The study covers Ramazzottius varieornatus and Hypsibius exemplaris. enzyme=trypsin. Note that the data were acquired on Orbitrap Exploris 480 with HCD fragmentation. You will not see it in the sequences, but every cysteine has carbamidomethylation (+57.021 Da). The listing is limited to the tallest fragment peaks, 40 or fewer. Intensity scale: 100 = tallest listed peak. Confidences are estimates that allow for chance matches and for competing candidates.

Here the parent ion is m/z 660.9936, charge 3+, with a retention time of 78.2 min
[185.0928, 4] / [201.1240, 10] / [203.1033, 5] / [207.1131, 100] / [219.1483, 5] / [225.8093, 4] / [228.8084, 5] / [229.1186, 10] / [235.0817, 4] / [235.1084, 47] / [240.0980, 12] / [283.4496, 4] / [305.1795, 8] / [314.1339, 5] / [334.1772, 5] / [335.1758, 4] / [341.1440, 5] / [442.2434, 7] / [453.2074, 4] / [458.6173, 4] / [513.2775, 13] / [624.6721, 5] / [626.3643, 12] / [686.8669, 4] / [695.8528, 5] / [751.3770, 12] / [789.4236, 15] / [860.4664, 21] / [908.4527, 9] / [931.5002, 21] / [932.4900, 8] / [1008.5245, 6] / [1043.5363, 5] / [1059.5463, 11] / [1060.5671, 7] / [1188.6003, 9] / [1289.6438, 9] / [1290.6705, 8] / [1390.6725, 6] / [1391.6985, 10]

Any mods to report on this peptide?
Nope.

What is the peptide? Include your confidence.
SFVEQTTEQAAYLAHSAK
Match probability: 99%

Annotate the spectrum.
mz,ion
305.1795,y3
442.2434,y4
513.2775,y5
626.3643,y6
789.4236,y7
860.4664,y8
931.5002,y9
1059.5463,y10
1188.6003,y11
1289.6438,y12
1390.6725,y13
695.8528,y13^2
235.1084,b2
334.1772,b3
201.1240,y2-NH3
751.3770,y14-NH3^2
207.1131,a2
185.0928,int. TT-H2O
203.1033,int. TT
229.1186,int. VE